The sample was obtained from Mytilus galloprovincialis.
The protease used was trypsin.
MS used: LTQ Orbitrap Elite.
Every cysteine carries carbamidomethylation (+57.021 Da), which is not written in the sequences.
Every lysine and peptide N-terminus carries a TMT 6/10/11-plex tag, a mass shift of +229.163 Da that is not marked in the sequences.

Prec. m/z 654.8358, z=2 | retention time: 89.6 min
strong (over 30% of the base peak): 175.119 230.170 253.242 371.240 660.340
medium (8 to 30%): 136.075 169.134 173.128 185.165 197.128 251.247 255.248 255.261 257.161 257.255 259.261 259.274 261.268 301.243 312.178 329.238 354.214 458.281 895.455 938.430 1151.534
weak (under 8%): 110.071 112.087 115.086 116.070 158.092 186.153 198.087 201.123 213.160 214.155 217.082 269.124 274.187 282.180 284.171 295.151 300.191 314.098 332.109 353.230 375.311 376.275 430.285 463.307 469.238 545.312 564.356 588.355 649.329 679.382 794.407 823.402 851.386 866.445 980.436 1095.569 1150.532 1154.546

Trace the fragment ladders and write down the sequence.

The precursor m/z of 654.8358 at charge 2+ translates to a neutral mass of 1307.657 Da.

Take water plus a proton (19.018) as the start and read the y series from the C-terminus:
y1 175.119: +156.101 = R
y2 274.187: +99.068 = V
y3 371.240: +97.053 = P
y5 649.329: +278.089 = a gap (could be D + Y, or F + M, or M + M(+15.99), in either order)
y7 851.386: +202.057 = a gap (could be D + S, in either order)
y8 980.436: +129.050 = E
Between the last y ion and the whole peptide (MH+): 328.23 = V with the terminal +229.16

With a proton (1.007) as the starting point, the b ladder from the N-terminus reads:
b1 329.238: +328.231 = V with the terminal +229.16
b2 458.281: +129.043 = E
b3 545.312: +87.031 = S
b4 660.340: +115.028 = D
b5 823.402: +163.062 = Y
b6 938.430: +115.028 = D
Step from the final b ion to the whole peptide (MH+ - H2O): 352.22 = a gap, not read here

The peptide assignment is VESDYDPVR, for which the calculated mass is 1307.656 Da.

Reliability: confident, 99%
Annotated peaks: imm. R-NH3 at 112.087, imm. Y at 136.075, y1-NH3 at 158.092, y1 at 175.119, tag ion at 230.170, y2-NH3 at 257.161, y2 at 274.187, a1 at 301.243, internal ESD-H2O at 314.098, b1 at 329.238, internal ESD at 332.109, y3-H2O at 353.230, y3-NH3 at 354.214, y3 at 371.240, a2 at 430.285, b2 at 458.281, y4-NH3 at 469.238, b3 at 545.312, y5 at 649.329, b4 at 660.340, b5 at 823.402, y7 at 851.386, b6 at 938.430, y8 at 980.436